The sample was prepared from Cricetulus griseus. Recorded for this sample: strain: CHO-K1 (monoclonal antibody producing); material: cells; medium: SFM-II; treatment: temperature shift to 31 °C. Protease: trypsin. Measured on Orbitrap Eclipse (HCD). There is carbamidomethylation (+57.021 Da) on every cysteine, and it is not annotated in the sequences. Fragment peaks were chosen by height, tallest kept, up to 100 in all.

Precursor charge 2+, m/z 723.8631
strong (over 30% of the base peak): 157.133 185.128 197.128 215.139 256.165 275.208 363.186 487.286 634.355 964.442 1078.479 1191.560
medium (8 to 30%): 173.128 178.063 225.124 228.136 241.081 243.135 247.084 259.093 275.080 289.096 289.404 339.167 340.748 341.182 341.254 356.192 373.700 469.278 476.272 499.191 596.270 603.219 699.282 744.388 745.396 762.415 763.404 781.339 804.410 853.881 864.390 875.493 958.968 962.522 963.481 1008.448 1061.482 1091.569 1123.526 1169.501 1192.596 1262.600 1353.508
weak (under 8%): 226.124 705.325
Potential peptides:
#1 ALALNCDNVISEK	very strong, 99%
Modified residues: only the fixed ones
Chemical formula: C60H103N17O22S
Calculated mass: 1445.7184 Da
Intensity explained: 43%
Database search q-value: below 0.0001
Interpreted peaks:
- y3, 363.186
- y4, 476.272
- y7, 804.410
- y8, 964.442
- y9, 1078.479
- y10, 1191.560
- y11, 1262.600
- b2, 185.128
- b3, 256.165
- a2, 157.133
- internal NC-CO, 247.084
- internal NC, 275.080
Looks chimeric with: ELNCQNTDAHDLEEEESIQFPDKK (4+), giving b2 243.135, y2 275.208, y4 487.286, y5 634.355, y6 762.415, y7 875.493, y8 962.522, y9 1091.569